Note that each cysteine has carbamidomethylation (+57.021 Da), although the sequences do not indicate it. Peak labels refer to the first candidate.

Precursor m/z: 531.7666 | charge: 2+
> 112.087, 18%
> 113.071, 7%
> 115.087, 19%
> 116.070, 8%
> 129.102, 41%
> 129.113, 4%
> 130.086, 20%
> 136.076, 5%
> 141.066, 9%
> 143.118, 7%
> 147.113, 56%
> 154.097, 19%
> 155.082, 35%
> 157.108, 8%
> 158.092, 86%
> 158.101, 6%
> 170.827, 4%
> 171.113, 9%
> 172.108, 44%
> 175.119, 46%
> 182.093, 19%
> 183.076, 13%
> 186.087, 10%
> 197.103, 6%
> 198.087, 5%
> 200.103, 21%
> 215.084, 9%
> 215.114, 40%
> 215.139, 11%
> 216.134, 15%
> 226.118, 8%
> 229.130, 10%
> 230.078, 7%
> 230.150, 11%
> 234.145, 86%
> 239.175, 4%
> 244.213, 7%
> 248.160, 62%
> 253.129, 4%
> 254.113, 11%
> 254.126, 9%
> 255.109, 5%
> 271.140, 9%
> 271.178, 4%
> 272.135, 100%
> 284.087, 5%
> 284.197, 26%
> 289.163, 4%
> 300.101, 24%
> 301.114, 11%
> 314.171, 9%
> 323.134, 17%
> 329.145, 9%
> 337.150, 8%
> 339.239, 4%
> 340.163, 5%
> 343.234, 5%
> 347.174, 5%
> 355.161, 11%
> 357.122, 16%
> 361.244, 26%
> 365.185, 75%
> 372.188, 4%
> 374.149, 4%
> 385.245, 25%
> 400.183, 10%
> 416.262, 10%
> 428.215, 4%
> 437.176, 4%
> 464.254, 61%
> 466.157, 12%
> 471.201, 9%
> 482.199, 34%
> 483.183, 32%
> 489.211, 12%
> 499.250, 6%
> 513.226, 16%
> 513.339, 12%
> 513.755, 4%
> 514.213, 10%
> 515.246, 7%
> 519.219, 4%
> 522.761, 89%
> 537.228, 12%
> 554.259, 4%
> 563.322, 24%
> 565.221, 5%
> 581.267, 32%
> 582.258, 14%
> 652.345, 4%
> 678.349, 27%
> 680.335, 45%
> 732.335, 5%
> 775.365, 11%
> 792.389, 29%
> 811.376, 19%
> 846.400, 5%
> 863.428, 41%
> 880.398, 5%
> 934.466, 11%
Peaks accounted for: 147.113: y1 +K | 234.145: y2 +S | 365.185: y3 +M | 464.254: y4 +V | 563.322: y5 +V | 678.349: y6 +D | 792.389: y7 +N | 863.428: y8 +A | 934.466: y9 +A | 200.103: b2 +QA | 271.140: b3 +A | 129.102: y1-H2O | 130.086: y1-NH3 | 216.134: y2-H2O | 347.174: y3-H2O | 775.365: y7-NH3 | 846.400: y8-NH3 | 182.093: b2-H2O | 183.076: b2-NH3 | 253.129: b3-H2O | 254.113: b3-NH3 | 482.199: b5-H2O | 483.183: b5-NH3 | 581.267: b6-H2O | 680.335: b7-H2O | 811.376: b8-H2O | 172.108: a2 | 522.761: parent-H2O²⁺ | 158.092: internal AN-CO | 186.087: internal AN | 230.078: internal ND | 301.114: internal AND | 314.171: internal DVV | 329.145: internal NDV | 400.183: internal ANDV | 428.215: internal NDVV
Best candidate: QAANDVVMSK
Assignment confidence: 0.99
Alternatives: nothing close
Precursor error: +1.0 ppm
Share of listed intensity explained: 55%
Bond coverage: 9 of 9
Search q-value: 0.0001
Neutral mass: 1061.519 Da

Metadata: Organism(s): Entamoeba histolytica HM-1:IMSS. Sample details: strain: HM-1:IMSS; material: trophozoites; genotype: empty vector (pEhEx-HA mock); treatment: DSP crosslinking; medium: BIS medium; extract: anti-HA co-immunoprecipitation eluate. The proteins had been digested by trypsin. Instrument: Orbitrap Fusion Lumos.